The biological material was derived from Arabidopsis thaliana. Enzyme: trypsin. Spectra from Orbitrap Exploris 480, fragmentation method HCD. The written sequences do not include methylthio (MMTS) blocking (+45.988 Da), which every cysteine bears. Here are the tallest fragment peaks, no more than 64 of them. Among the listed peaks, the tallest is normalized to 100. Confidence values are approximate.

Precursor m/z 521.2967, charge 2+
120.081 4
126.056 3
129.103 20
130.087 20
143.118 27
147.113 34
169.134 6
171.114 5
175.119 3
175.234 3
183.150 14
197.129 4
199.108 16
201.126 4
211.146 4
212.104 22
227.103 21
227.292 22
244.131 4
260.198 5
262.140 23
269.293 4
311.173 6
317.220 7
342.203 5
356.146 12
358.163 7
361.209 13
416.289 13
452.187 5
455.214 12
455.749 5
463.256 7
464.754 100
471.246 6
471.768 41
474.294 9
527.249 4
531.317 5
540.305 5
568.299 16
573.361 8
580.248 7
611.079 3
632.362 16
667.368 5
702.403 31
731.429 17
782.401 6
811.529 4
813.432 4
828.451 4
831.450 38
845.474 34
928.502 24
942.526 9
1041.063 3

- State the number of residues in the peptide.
  Residues: 9.

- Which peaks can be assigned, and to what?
  464.75 -> y_8^2+, 831.45 -> y_7, 147.11 -> y_1, 702.40 -> y_6, 928.50 -> y_8, 262.14 -> y_2, 227.10 -> internal PE, 130.09 -> y_1-NH3, 129.10 -> y_1-H2O, 199.11 -> internal PE-CO, 568.30 -> b_5, 183.15 -> a_2, 361.21 -> y_3, 356.15 -> internal PEE, 455.21 -> internal PEEV, 474.29 -> y_4, 573.36 -> y_5, 358.16 -> internal EEV, 471.25 -> internal EEVL, 455.75 -> y_8-H2O^2+, 667.37 -> internal PEEVLV, 540.31 -> a_5, 342.20 -> internal EVL, 813.43 -> y_7-H2O, 244.13 -> y_2-H2O, 211.15 -> b_2

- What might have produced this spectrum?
  LPEEVLVDK, very strong
Probable co-eluting peptide: VPNVTDVGLK, charge 2, m/z 521.30; its peaks: 197.13 -> b_2, 260.20 -> y_2, 311.17 -> b_3, 317.22 -> y_3, 416.29 -> y_4, 531.32 -> y_5, 632.36 -> y_6, 731.43 -> y_7, 845.47 -> y_8, 942.53 -> y_9